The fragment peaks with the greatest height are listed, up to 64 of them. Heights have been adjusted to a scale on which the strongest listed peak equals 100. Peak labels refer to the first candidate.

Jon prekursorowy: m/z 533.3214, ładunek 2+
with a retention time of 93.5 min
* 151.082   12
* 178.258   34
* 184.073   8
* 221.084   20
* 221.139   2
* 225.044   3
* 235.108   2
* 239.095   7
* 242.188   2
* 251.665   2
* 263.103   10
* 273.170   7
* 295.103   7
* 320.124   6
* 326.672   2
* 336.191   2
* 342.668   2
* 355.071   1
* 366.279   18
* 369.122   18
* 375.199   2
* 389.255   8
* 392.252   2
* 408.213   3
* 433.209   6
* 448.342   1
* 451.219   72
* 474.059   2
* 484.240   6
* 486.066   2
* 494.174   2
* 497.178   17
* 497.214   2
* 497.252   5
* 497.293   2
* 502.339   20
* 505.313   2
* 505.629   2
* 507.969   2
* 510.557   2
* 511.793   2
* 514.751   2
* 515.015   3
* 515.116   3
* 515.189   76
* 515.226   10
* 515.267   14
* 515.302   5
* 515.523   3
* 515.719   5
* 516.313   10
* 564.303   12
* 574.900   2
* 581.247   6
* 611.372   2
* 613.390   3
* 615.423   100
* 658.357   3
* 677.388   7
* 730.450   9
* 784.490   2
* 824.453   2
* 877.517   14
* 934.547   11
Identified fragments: 615.423: b5+; 451.219: y4+; 502.339: b4+; 877.517: b7+; 564.303: y5+; 934.547: b8+; 263.103: int. DF; 730.450: b6+; 389.255: b3+; 677.388: y6+; 320.124: int. DFG; 433.209: y4-H2O+; 235.108: int. DF-CO; 824.453: y7+; 336.191: y3+; 242.188: b2+
Plausible peptides:
  KLFLIDFGL: 99%
Modifications: none | Calculated mass: 1064.6270 Da | Error: +1.2 ppm | Share of listed intensity explained: 45% | Cleavages seen: 7 of 8 | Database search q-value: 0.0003

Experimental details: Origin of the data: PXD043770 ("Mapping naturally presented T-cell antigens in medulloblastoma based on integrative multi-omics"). The analysed material came from Homo sapiens. Sample details: material: brain tumor tissue; clinical group: medulloblastoma; extract: HLA class I immunoprecipitation (W6/32). The analysis was done without digesting the sample with a protease. For these measurements the instrument was Orbitrap Fusion Lumos and fragmentation was done by CID.